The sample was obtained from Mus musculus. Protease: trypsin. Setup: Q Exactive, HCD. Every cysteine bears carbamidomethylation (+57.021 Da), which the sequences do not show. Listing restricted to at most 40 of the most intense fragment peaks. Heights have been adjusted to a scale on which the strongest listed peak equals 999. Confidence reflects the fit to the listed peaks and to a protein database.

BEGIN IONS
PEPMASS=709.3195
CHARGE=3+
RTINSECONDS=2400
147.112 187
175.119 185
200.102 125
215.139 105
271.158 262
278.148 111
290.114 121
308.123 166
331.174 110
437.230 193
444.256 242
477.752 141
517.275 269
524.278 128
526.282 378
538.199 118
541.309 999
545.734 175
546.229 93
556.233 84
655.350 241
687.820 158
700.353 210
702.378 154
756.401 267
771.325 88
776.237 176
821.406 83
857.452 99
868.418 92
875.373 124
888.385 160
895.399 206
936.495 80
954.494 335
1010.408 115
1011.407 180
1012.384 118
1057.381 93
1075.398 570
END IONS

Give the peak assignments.
175.119 [y1]; 271.158 [y5^2]; 437.230 [b3]; 444.256 [y4]; 477.752 [y9^2]; 517.275 [y10-18^2]; 524.278 [y5-17]; 526.282 [y10^2]; 538.199 [b8^2]; 541.309 [y5]; 655.350 [y6]; 756.401 [y7]; 857.452 [y8]; 936.495 [y9-18]; 954.494 [y9]; 1057.381 [b8-18]; 1075.398 [b8]

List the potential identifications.
WLHCM[Oxidation]TDDPPTTNPPTAR (firm, 99%)

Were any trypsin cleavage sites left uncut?
The peptide contains none.

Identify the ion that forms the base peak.
The peak at m/z 541.309 belongs to y5, i.e. the last 5 residues (PPTAR), charge 1+.

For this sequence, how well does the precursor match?
Calculated m/z: 709.3192; error: +0.5 ppm.

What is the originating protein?
NADH dehydrogenase [ubiquinone] 1 alpha subcomplex subunit 12 (Ndufa12, Q7TMF3), residues 89 to 106.